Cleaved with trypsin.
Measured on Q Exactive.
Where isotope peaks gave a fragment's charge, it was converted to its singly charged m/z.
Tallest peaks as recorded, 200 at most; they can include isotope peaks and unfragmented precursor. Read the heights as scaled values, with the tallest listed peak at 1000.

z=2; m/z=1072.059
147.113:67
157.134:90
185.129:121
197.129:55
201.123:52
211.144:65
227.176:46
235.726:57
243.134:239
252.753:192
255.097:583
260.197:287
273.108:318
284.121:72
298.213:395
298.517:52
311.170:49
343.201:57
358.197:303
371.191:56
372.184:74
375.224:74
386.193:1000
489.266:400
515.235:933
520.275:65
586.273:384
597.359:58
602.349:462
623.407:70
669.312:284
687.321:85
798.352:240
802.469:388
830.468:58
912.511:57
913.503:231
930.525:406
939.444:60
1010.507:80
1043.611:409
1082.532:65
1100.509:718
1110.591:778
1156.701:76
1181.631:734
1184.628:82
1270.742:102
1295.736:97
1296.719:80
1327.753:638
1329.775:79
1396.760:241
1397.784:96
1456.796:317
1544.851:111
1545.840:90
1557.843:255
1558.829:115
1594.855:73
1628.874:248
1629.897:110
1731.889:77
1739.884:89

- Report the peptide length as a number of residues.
  It has 19 residues.

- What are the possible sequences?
  (ac)-TELEATEGNLIQSIINDLK (99%)

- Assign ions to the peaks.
  386.193: b3; 515.235: b4; 1100.509: b10; 1327.753: y12; 255.097: b2-H2O; 602.349: y5; 1043.611: y9; 930.525: y8; 489.266: y4; 802.469: y7; 586.273: b5; 273.108: b2; 1456.796: y13; 358.197: a3; 260.197: y2; 669.312: b6-H2O; 1557.843: y14; 1628.874: y15; 798.352: b7-H2O; 243.134: internal EL; 913.503: y8-NH3; 1270.742: y11; 687.321: b6; 1156.701: y10; 375.224: y3; 147.113: y1; 912.511: y8-H2O; 201.123: internal SI; 227.176: internal LI

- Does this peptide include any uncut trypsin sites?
  No site was missed.

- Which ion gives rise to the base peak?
  Identity of m/z 386.193: b3 - the first 3 residues (TEL), charge 1+.

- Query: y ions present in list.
  y1, y2, y3, y4, y5, y7, y8, y9, y10, y11, y12, y13, y14 and y15.